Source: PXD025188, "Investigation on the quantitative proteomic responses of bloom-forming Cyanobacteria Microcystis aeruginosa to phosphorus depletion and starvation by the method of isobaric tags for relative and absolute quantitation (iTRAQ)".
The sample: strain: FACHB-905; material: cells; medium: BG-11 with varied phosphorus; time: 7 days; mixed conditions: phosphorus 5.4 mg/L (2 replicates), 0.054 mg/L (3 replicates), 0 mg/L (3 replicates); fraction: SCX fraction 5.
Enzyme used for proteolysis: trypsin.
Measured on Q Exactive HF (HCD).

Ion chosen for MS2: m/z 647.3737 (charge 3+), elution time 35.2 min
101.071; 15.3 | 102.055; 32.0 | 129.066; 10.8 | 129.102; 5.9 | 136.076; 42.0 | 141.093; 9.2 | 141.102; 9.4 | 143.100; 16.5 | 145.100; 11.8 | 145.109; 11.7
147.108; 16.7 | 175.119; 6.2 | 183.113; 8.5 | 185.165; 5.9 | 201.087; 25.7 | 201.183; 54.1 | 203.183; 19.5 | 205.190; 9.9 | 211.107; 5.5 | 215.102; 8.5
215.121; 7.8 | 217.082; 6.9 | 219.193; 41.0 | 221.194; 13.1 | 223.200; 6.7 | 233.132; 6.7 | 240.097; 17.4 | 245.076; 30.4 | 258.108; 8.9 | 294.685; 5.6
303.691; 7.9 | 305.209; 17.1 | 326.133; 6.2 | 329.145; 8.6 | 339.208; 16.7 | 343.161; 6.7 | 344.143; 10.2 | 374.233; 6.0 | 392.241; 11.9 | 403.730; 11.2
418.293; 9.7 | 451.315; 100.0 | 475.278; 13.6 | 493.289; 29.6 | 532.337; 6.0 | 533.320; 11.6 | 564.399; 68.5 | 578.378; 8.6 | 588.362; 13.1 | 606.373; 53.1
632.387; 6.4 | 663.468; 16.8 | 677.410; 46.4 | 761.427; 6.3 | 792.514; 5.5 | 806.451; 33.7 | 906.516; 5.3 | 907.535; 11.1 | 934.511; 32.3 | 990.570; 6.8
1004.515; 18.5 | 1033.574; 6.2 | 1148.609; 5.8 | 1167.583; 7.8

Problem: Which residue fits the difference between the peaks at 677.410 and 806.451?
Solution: The spacing comes out at 129.041. That corresponds to glutamate (E), residue mass 129.043.

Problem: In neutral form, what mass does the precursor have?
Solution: Multiplying (m/z − 1.00728) by 3 gives a neutral mass of 1939.099 Da.

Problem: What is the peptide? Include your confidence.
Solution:
1. (itraq8)-STIAEQVN(deam)EVLK(itraq8) (prob. 99%)

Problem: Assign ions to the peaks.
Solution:
y1: 451.315
y2: 564.399
b3: 606.373
b4: 677.410
b5: 806.451
b6: 934.511
imm(E): 102.055
int N(deam)E: 245.076
b2: 493.289
int AE: 201.087
int EQ-H2O: 240.097
intact tag: 305.209
y3: 663.468
imm(Q): 101.071
b2-H2O: 475.278
b3-H2O: 588.362
b1: 392.241
y5: 907.535
int VN(deam)E: 344.143
int EQ: 258.108
int AEQ: 329.145
a3: 578.378
int VN(deam): 215.102
int N(deam)E-CO: 217.082
int QVN(deam): 343.161
b7: 1033.574
int VN(deam)E-H2O: 326.133
b8: 1148.609
y4: 792.514
a6: 906.516

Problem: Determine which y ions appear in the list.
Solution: y1, y2, y3, y4 and y5.

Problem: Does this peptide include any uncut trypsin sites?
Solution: No, none.

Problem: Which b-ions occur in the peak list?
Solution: b1, b2, b3, b4, b5, b6, b7 and b8.

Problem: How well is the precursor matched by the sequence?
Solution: With a calculated m/z of 647.3769, the error comes to -4.9 ppm.